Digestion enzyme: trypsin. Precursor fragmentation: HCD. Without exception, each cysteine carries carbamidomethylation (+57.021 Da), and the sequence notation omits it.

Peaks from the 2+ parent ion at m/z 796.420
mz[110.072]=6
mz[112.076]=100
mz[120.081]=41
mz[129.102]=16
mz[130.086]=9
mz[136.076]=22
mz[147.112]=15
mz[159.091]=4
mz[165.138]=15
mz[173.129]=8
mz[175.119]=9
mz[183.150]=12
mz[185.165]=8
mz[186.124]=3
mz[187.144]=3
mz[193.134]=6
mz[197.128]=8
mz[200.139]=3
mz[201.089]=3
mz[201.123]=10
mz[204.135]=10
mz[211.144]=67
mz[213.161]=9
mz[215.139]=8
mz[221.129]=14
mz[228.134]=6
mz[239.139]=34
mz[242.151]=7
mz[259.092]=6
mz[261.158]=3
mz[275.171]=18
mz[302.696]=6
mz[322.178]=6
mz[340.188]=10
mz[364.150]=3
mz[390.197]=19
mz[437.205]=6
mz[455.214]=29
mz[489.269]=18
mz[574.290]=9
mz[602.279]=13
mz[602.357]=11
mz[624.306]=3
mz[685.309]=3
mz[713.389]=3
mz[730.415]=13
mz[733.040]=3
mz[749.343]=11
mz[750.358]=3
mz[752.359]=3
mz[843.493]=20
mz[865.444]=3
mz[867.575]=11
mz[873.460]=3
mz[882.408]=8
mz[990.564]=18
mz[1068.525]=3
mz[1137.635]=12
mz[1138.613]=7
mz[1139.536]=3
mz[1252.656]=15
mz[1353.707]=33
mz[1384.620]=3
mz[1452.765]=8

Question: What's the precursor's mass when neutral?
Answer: Subtract 1.00728 from the m/z and multiply the result by 2: 1590.825 Da.

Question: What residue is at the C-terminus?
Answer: K = lysine.

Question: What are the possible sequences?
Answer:
1. (+42.01)-PVTDFFLQLVDAGK - 99%

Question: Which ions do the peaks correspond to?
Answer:
a_1	112.076
imm. F	120.081
y_1-H2O	129.102
y_1-NH3	130.086
y_1	147.112
VT-CO internal	173.129
LV-CO internal	185.165
y_2-H2O	186.124
VT internal	201.123
y_2	204.135
a_2	211.144
LV internal	213.161
b_2-H2O	221.129
b_2	239.139
LQ internal	242.151
FL internal	261.158
y_3	275.171
b_3-H2O	322.178
b_3	340.188
TDF internal	364.150
y_4	390.197
b_4-H2O	437.205
b_4	455.214
y_5	489.269
a_5	574.290
b_5	602.279
y_6	602.357
y_7-NH3	713.389
y_7	730.415
b_6	749.343
y_8	843.493
y_9	990.564
y_10	1137.635
y_11	1252.656
y_12	1353.707
y_13	1452.765

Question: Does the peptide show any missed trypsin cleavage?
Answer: The peptide contains none.